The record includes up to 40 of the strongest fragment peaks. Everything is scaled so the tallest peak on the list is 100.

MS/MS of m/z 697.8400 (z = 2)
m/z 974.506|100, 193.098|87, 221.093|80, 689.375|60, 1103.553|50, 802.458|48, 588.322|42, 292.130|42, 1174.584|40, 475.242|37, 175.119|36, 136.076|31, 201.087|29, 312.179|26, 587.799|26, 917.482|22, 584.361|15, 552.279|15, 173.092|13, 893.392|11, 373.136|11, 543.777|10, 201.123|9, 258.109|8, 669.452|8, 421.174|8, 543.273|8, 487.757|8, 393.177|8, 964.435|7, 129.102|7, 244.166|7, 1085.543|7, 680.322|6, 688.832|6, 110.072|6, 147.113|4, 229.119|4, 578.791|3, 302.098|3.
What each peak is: 175.119 = y1 +R, 312.179 = y2 +H, 475.242 = y3 +Y, 588.322 = y4 +L, 689.375 = y5 +T, 802.458 = y6 +L, 917.482 = y7 +D, 974.506 = y8 +G, 487.757 = y8++, 1103.553 = y9 +E, 552.279 = y9++, 1174.584 = y10 +A, 587.799 = y10++, 221.093 = b2 +GY, 292.130 = b3 +A, 421.174 = b4 +E, 1085.543 = y9-H2O, 543.273 = y9-H2O++, 578.791 = y10-H2O++, 193.098 = a2, 393.177 = a4, 688.832 = parent-H2O++, 173.092 = int(AE-CO), 201.087 = int(AE), 201.123 = int(DL-CO), 229.119 = int(DL), 258.109 = int(AEG), 302.098 = int(EGD), 373.136 = int(AEGD), 110.072 = immonium H, 136.076 = immonium Y, 543.777 = y9-H2O++ isotope
Possible peptides:
1. GYAEGDLTLYHR: near certain, 99%
Modified residues: none; Monoisotopic mass: 1393.6626 Da; Explained intensity: 93%; Protein match: pre-rRNA 2'-O-ribose RNA methyltransferase FTSJ3 (FTSJ3, Q8IY81); Position in protein: 240-251; Taxon: Homo sapiens; Precursor neutral mass: 1393.665 Da

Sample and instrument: The sample was taken from Homo sapiens. The data were collected using HCD fragmentation.